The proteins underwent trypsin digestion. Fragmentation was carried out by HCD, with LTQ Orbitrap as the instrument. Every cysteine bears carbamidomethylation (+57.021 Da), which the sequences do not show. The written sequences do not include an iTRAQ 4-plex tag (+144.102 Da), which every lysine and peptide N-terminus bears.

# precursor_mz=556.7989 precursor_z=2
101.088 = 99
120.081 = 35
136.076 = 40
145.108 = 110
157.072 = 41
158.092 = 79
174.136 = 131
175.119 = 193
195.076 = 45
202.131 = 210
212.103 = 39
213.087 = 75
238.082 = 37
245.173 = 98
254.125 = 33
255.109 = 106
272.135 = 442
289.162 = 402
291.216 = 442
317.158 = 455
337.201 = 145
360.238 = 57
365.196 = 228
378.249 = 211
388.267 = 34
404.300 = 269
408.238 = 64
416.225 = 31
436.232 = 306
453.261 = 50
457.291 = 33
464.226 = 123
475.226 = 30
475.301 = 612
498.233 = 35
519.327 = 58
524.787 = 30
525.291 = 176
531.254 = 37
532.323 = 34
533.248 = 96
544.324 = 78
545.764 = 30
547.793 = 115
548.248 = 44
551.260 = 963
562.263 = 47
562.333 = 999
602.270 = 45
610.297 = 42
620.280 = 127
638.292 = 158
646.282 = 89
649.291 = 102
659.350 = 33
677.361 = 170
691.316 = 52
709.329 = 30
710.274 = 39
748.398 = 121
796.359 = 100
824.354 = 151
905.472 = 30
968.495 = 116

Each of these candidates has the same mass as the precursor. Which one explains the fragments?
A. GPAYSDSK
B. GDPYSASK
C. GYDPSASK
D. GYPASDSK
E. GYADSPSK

Answer E: GYADSPSK. Totals of matched b and y ions: 3 for A, 4 for B, 5 for C, 5 for D and 11 for E.

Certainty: strong
Fragment annotation:
  136.076 imm Y
  174.136 a1
  202.131 b1
  291.216 y1
  337.201 a2
  360.238 y2-H2O
  365.196 b2
  378.249 y2
  408.238 a3
  436.232 b3
  457.291 y3-H2O
  475.301 y3
  533.248 b4-H2O
  544.324 y4-H2O
  547.793 precursor-H2O++
  551.260 b4
  562.333 y4
  610.297 a5
  620.280 b5-H2O
  638.292 b5
  659.350 y5-H2O
  677.361 y5
  748.398 y6